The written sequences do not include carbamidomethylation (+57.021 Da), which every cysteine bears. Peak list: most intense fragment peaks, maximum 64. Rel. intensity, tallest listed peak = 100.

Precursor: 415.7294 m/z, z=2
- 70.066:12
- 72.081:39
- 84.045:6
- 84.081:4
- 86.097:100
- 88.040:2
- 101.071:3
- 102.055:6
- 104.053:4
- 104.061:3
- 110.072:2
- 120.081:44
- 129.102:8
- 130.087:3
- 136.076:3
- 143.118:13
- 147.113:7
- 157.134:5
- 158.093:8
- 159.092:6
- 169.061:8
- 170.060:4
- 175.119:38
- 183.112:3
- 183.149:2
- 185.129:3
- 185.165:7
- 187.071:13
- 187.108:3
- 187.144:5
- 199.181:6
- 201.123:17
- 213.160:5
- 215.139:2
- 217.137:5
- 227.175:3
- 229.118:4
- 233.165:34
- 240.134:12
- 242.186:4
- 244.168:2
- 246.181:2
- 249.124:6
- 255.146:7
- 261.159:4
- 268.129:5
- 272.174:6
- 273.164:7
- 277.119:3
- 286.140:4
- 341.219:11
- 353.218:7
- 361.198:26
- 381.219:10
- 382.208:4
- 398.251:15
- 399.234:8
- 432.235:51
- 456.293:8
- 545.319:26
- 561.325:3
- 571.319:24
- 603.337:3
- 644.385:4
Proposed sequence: EGVLAWR
Conf.: 98%
Alternatives: none close
Mods: none
Formula: C38H59N11O10
Theoretical neutral mass: 829.4446 Da
Matched intensity: 54%
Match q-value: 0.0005
Source protein: Vitellogenin domain-containing protein (PSYICH_LOCUS9674, A0A9P0D1N7)
Position in protein: 509-515
Species: Psylliodes chrysocephalus
Measured neutral mass: 829.444 Da
Residues the ladder does not order: E1-G2
Labelled peaks: 72.081 imm. V; 84.045 imm. E-H2O; 86.097 imm. L/I; 102.055 a1; 157.134 internal LA-CO; 158.093 y1-NH3; 159.092 imm. W; 169.061 b2-H2O; 175.119 y1; 185.129 internal LA; 185.165 internal VL-CO; 187.071 b2; 213.160 internal VL; 268.129 b3-H2O; 273.164 y4++; 286.140 b3; 341.219 internal GVLA; 361.198 y2; 432.235 y3; 545.319 y4; 644.385 y5

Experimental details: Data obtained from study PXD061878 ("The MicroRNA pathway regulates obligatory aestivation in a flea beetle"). Sampled organism(s): Psylliodes chrysocephalus. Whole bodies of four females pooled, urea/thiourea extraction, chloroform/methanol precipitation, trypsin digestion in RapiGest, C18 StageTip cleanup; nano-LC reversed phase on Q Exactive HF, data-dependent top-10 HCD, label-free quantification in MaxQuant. Experimental condition: material: whole body, adult females (pool of 4). For digestion, trypsin was used. MS2 fragmentation method: HCD.